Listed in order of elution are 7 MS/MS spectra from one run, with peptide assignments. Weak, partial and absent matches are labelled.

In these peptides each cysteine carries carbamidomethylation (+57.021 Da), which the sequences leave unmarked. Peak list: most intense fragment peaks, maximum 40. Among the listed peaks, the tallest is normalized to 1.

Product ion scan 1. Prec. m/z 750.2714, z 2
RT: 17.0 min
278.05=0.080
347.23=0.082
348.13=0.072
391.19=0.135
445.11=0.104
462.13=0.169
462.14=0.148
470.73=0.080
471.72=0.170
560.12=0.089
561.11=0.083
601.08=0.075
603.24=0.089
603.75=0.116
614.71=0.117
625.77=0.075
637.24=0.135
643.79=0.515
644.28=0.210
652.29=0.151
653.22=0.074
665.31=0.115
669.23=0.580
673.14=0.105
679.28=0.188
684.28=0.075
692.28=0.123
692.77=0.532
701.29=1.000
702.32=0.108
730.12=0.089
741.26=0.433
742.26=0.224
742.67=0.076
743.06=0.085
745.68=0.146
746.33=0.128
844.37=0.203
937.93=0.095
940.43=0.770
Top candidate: QS(ph)PS(ph)PPPEEESR (0.90)
Chemical formula: C55H88N16O29P2 | Source protein: 3',5'-cyclic-AMP phosphodiesterase 4A (PDE4A, P27815) | Measured neutral mass: 1498.528 Da
Annotation: [(701.29, "prec-H3PO4^2"), (940.43, "y8"), (741.26, "prec-H2O^2"), (462.14, "b4-H3PO4"), (391.19, "y3"), (746.33, "y6"), (560.12, "b4"), (470.73, "y8^2")]

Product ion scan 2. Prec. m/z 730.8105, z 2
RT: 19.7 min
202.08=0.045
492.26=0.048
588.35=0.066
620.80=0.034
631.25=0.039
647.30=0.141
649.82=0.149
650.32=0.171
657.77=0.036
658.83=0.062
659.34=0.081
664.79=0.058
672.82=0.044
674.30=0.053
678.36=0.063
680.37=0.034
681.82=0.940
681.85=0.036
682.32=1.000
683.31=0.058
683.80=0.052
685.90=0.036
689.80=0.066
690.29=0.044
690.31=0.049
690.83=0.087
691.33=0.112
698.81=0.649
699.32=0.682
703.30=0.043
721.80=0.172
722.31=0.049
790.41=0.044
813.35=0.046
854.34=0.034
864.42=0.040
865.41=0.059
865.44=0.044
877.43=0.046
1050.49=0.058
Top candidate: S(ph)RSGEGEVSGLM(ox)R (0.50); else SRS(ph)GEGEVSGLM(ox)R (0.35); else other (0.15)
The doubt is over which residue is modified.
Source protein: Transcription intermediary factor 1-beta (TRIM28, Q13263) | Measured neutral mass: 1459.606 Da
Annotation, assuming the first: [(682.32, "prec-H3PO4^2+i"), (681.82, "prec-H3PO4^2"), (699.32, "prec-CH4SO^2+i"), (698.81, "prec-CH4SO^2"), (721.80, "prec-H2O^2"), (678.36, "y6"), (1050.49, "y10"), (722.31, "prec-NH3^2"), (492.26, "y4"), (864.42, "y8")]

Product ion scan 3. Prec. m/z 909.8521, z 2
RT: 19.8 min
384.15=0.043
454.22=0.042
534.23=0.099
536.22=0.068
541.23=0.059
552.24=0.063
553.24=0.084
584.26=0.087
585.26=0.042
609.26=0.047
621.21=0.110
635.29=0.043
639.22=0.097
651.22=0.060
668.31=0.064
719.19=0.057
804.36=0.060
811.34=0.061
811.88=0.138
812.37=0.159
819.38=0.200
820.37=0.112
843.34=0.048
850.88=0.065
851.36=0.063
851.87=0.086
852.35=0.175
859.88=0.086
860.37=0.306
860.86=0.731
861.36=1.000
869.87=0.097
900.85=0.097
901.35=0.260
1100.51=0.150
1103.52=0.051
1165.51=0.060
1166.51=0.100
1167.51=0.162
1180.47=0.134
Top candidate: RNS(ph)NS(ph)PPSPSSMNQR (0.85); else other (0.15)
Chemical formula: C64H109N25O31P2S | Source protein: Interferon regulatory factor 2-binding protein 2 (IRF2BP2, Q7Z5L9) | Measured neutral mass: 1817.690 Da
Annotation: [(861.36, "prec-H3PO4^2+i"), (860.86, "prec-H3PO4^2"), (901.35, "prec-NH3^2"), (819.38, "y7"), (1100.51, "y10"), (621.21, "b5-H3PO4"), (900.85, "prec-H2O^2"), (719.19, "b5"), (635.29, "y5"), (454.22, "b4-H3PO4")]

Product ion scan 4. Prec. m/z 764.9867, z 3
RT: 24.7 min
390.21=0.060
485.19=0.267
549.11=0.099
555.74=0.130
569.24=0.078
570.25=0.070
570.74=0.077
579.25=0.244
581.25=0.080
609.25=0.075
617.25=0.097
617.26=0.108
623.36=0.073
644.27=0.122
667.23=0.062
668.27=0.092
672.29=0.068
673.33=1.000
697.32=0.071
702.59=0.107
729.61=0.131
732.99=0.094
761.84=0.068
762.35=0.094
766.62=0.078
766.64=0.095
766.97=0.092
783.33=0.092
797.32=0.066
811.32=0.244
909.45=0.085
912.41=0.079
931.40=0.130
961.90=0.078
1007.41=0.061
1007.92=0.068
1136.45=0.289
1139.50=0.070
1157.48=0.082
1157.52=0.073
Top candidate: SQRPS(ph)LEEEPEEEPGEGGTR (0.50); else S(ph)QRPSLEEEPEEEPGEGGTR (0.40)
The doubt is over which residue is modified.
Source protein: Protein phosphatase 1 regulatory subunit 3E (PPP1R3E, Q9H7J1) | Measured neutral mass: 2291.938 Da
Annotation, assuming the first: [(673.33, "y7"), (1136.45, "b9"), (485.19, "internal EEEP"), (579.25, "y11^2"), (931.40, "y9"), (617.26, "b10^2"), (762.35, "b13-H3PO4^2+i"), (909.45, "b8-H3PO4"), (912.41, "y17-H3PO4^2"), (570.74, "y11-NH3^2"), (1157.52, "y11"), (697.32, "b12-H3PO4^2"), (570.25, "y11-H2O^2"), (1139.50, "y11-H2O"), (761.84, "b13-H3PO4^2"), (1007.41, "b8"), (390.21, "y4")]

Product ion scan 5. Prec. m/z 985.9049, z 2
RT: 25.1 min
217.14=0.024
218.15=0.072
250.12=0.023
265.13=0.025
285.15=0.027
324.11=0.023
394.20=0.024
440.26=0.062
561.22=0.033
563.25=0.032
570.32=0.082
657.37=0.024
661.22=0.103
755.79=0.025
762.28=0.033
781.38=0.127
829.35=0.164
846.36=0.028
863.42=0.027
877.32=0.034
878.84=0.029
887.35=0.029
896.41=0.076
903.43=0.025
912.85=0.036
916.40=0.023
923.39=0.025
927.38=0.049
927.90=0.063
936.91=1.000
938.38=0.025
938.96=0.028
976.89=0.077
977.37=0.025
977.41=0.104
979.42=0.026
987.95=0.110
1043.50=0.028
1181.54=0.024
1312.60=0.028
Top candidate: SKS(ph)YDEGLDDYREDAK (0.90); else S(ph)KSYDEGLDDYREDAK (0.05)
The doubt is over which residue is modified.
Chemical formula: C79H120N21O36P | Source protein: Rho GTPase-activating protein 21 (ARHGAP21, Q5T5U3) | Measured neutral mass: 1969.795 Da
Annotation, assuming the first: [(936.91, "prec-H3PO4^2"), (829.35, "y14-H3PO4^2"), (781.38, "y6"), (977.41, "b9-H3PO4"), (661.22, "b5"), (976.89, "prec-H2O^2"), (896.41, "y7"), (218.15, "y2"), (912.85, "b15^2"), (877.32, "b14^2"), (563.25, "b5-H3PO4"), (285.15, "b3-H3PO4"), (977.37, "prec-NH3^2"), (1181.54, "y10")]

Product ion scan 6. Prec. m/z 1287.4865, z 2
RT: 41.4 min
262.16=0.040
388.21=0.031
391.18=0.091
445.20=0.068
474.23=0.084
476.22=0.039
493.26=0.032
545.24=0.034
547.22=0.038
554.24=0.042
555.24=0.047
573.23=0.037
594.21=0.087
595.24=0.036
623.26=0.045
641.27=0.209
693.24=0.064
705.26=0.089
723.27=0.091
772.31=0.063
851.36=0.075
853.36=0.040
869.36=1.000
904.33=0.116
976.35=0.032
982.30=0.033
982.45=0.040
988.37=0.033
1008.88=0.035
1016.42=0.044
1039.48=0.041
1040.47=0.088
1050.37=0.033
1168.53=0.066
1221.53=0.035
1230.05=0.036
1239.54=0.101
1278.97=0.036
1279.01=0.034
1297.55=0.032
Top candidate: QASASYDS(ph)EEEEEGLPMSYDEK (0.70); else QASASY(ph)DSEEEEEGLPMSYDEK (0.05); else QASAS(ph)YDSEEEEEGLPMSYDEK (0.05); else other (0.20)
The doubt is over which residue is modified.
Source protein: Bromodomain-containing protein 3 (BRD3, Q15059) | Measured neutral mass: 2572.958 Da
Annotation, assuming the first: [(869.36, "y7"), (641.27, "y5"), (391.18, "y3"), (594.21, "internal PMSYD"), (851.36, "y7-H2O"), (445.20, "b5"), (772.31, "y6"), (623.26, "y5-H2O"), (554.24, "y4"), (982.45, "y8"), (1278.97, "prec-NH3^2"), (1297.55, "y11")]

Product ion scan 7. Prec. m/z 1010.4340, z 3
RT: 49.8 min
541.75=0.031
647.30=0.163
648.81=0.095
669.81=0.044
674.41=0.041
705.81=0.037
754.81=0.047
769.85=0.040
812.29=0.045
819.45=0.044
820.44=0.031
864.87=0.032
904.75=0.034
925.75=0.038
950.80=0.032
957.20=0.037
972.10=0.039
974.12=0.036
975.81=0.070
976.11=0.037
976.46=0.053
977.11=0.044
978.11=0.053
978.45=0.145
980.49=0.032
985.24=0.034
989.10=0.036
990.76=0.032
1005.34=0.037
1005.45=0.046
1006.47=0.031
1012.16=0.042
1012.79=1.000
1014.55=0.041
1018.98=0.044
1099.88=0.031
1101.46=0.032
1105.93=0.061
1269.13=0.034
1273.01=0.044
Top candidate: VGHM(ox)S(ph)SVELDDELLDPDM(ox)DPPHPFPK (0.30); else VGHM(ox)SS(ph)VELDDELLDPDM(ox)DPPHPFPK (0.30); else other (0.40)
The doubt is over which residue is modified.
Measured neutral mass: 3028.280 Da
Annotation, assuming the first: [(647.30, "y11^2"), (1105.93, "b19^2"), (754.81, "b13^2"), (819.45, "y7"), (705.81, "b13-H3PO4^2"), (989.10, "prec-CH4SO^3")]

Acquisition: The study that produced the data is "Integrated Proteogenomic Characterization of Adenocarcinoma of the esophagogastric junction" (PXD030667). The sample under study is from Homo sapiens. The digestion used trypsin. Instrument = autoflex.